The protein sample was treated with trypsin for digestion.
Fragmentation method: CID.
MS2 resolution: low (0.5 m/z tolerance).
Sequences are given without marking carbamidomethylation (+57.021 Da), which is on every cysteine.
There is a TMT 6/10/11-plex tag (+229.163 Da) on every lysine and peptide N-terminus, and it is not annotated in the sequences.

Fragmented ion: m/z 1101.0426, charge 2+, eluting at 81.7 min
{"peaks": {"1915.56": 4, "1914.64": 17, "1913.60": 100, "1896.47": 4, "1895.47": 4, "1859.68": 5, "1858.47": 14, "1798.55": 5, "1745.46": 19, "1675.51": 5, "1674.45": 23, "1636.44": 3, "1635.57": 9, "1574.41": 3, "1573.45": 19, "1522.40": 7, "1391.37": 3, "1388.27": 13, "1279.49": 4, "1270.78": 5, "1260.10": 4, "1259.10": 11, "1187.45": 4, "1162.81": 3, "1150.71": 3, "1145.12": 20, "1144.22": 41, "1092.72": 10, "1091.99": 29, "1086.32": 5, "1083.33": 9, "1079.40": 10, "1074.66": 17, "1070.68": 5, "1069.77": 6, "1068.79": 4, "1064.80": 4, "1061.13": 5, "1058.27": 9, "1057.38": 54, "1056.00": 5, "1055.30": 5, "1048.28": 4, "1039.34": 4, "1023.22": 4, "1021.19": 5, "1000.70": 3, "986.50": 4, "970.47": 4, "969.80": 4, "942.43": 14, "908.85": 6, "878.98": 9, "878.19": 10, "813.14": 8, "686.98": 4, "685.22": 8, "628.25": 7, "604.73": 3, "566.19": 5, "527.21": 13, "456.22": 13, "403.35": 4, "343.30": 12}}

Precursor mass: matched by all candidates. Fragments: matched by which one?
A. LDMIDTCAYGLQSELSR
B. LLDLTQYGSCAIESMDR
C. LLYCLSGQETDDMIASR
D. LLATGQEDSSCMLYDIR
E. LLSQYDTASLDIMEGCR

Option D, LLATGQEDSSCMLYDIR. Matching b and y ions: 3 for A, 5 for B, 5 for C, 23 for D and 4 for E.

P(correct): 99%
Interpreted peaks: 456.22: b2 | 527.21: b3 | 566.19: y4 | 628.25: b4 | 685.22: b5 | 813.14: b6 | 942.43: b7 | 970.47: y7 | 1057.38: y8 or b8 | 1091.99: parent-H2O²⁺ | 1092.72: parent-NH3²⁺ | 1144.22: y9 | 1145.12: y9 iso1 | 1259.10: y10 | 1260.10: y10 iso1 | 1388.27: y11 | 1391.37: b11 | 1522.40: b12 | 1573.45: y13 | 1574.41: y13 iso1 | 1635.57: b13 | 1636.44: b13 iso1 | 1674.45: y14 | 1675.51: y14 iso1 | 1745.46: y15 | 1798.55: b14 | 1858.47: y16 | 1913.60: b15 | 1914.64: b15 iso1